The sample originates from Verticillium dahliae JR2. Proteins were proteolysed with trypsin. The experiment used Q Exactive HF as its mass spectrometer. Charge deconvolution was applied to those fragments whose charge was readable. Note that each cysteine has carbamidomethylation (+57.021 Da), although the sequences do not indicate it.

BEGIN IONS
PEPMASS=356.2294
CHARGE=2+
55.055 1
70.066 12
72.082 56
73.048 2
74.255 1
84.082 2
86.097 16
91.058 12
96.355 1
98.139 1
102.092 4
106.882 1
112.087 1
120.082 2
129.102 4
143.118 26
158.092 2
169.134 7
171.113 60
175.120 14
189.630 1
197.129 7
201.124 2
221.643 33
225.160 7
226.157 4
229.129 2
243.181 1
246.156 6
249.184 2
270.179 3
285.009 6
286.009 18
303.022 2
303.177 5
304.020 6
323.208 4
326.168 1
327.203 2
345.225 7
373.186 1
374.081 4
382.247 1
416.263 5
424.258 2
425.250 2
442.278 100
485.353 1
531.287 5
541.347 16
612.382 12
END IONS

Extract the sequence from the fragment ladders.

The precursor is at m/z 356.2294, its charge is 2+, and its neutral mass is 710.444 Da.

Series: y; read from: C-terminus; start: water plus a proton (19.018):
y1 175.120: +156.102 = R
y2 246.156: +71.036 = A
y3 345.225: +99.069 = V
y4 442.278: +97.053 = P
y5 541.347: +99.069 = V
y6 612.382: +71.035 = A
From the final y ion to the full peptide (MH+): 99.07 = V

With a proton (1.007) as the starting point, the b ladder from the N-terminus reads:
b2 171.113: +170.106 = a gap (could be A + V, or G + L/I, in either order)
b3 270.179: +99.066 = V

The spectrum matches VAVPVAR, whose calculated mass is 710.444 Da.

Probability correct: 99%
Interpreted peaks: {"70.066": "P immonium", "72.082": "V immonium", "112.087": "R-NH3 immonium", "143.118": "a2", "158.092": "y1-NH3", "169.134": "int VP-CO", "171.113": "b2", "175.120": "y1", "197.129": "int VP", "221.643": "y4++", "229.129": "y2-NH3", "246.156": "y2", "270.179": "b3", "345.225": "y3", "425.250": "y4-NH3", "442.278": "y4", "541.347": "y5", "612.382": "y6"}